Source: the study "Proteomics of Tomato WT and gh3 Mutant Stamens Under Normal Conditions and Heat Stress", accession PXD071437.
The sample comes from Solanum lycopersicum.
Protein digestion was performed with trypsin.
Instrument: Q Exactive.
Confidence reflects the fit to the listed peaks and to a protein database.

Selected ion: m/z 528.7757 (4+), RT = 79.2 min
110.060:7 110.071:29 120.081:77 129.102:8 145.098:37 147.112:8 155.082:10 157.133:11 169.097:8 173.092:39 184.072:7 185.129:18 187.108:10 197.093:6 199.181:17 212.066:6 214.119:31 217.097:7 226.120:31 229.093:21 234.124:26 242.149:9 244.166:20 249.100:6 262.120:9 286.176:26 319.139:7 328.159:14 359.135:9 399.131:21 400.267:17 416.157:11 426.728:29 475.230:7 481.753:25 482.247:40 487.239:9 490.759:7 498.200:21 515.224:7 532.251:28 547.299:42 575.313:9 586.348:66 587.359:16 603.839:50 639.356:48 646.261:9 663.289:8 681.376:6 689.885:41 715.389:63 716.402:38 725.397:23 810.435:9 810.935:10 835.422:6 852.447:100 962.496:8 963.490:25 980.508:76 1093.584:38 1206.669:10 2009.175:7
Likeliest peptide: VNNFGMATALIQHEWRPK (prob. 99%)
Monoisotopic mass: 2111.0735 Da; Intensity explained: 86%; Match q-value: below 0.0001; Order not shown by the fragments: V1-N2
Fragment assignments: 110.071 [immonium H] | 120.081 [immonium F] | 129.102 [y(1)-H2O+] | 145.098 [int. AT-CO] | 147.112 [y(1)+] | 155.082 [int. AT-H2O] | 157.133 [int. AL-CO] | 173.092 [int. AT] | 185.129 [int. AL] | 197.093 [b(2)-NH3+] | 214.119 [b(2)+] | 229.093 [int. NN] | 234.124 [int. NF-CO] | 242.149 [int. IQ] | 244.166 [y(2)+] | 262.120 [int. NF] | 286.176 [int. TAL] | 319.139 [int. NFG] | 328.159 [b(3)+] | 400.267 [y(3)+] | 426.728 [y(6)++] | 475.230 [b(4)+] | 481.753 [y(7)-H2O++] | 482.247 [y(7)-NH3++] | 490.759 [y(7)++] | 515.224 [b(5)-NH3+] | 532.251 [b(5)+] | 547.299 [y(8)++] | 586.348 [y(4)+] | 603.839 [y(9)++] | 639.356 [y(10)++] | 646.261 [b(6)-NH3+] | 663.289 [b(6)+] | 681.376 [y(11)-NH3++] | 689.885 [y(11)++] | 715.389 [y(5)+] | 716.402 [y(12)-H2O++] | 725.397 [y(12)++] | 810.435 [y(14)-H2O++] | 810.935 [y(14)-H2O++ isotope] | 835.422 [y(6)-NH3+] | 852.447 [y(6)+] | 962.496 [y(7)-H2O+] | 963.490 [y(7)-NH3+] | 980.508 [y(7)+] | 1093.584 [y(8)+] | 1206.669 [y(9)+]